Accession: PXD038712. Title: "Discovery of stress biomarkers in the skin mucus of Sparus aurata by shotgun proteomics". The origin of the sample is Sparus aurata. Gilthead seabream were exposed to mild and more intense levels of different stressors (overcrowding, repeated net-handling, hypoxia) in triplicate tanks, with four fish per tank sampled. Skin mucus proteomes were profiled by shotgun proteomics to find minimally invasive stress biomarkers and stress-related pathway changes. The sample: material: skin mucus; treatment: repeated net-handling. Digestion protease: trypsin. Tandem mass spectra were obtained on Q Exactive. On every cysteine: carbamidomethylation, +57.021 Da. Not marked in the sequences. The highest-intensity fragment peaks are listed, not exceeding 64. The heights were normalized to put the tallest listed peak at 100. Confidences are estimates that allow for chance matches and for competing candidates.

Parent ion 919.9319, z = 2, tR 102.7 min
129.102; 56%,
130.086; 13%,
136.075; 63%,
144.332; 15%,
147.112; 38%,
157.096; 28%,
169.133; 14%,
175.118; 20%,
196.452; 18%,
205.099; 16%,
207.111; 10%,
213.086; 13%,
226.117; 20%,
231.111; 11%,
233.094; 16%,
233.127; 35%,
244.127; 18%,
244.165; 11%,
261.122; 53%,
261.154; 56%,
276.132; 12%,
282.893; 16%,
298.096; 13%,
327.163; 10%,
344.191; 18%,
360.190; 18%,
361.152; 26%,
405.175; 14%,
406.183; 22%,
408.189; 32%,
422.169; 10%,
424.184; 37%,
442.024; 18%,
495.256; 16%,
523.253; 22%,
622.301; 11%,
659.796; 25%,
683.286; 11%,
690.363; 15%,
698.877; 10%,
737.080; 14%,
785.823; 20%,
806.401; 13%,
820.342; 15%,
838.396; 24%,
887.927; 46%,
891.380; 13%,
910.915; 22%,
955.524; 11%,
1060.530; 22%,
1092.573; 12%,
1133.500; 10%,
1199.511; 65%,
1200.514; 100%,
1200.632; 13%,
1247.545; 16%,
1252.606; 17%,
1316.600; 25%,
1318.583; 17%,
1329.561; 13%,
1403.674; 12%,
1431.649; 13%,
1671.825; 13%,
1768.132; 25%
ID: YPYVCHAELNAIM(ox)NK (prob. 0.99)
Mods: oxidation on M13 | Calculated mass: 1837.8491 Da | Precursor error: +0.1 ppm | Explained intensity: 53% | Observed mass: 1837.849 Da | Order not fixed by the main ion series: E8-L9
Peak assignments:
- y1, 147.112
- y2, 261.154
- y3, 408.189
- y11, 1316.600
- y14^2+, 838.396
- b2, 261.122
- b3, 424.184
- b4, 523.253
- b5, 683.286
- b6, 820.342
- b7, 891.380
- b9, 1133.500
- b10, 1247.545
- b11, 1318.583
- b11^2+, 659.796
- y1-H2O, 129.102
- y1-NH3, 130.086
- y2-NH3, 244.127
- y3-CH4SO, 344.191
- y10-CH4SO, 1092.573
- y11-CH4SO, 1252.606
- y14-CH4SO^2+, 806.401
- a2, 233.127
- a4, 495.256
- precursor-CH4SO^2+, 887.927
- precursor-H2O^2+, 910.915
- internal CH, 298.096
- internal PYV, 360.190
- Imm-Y, 136.075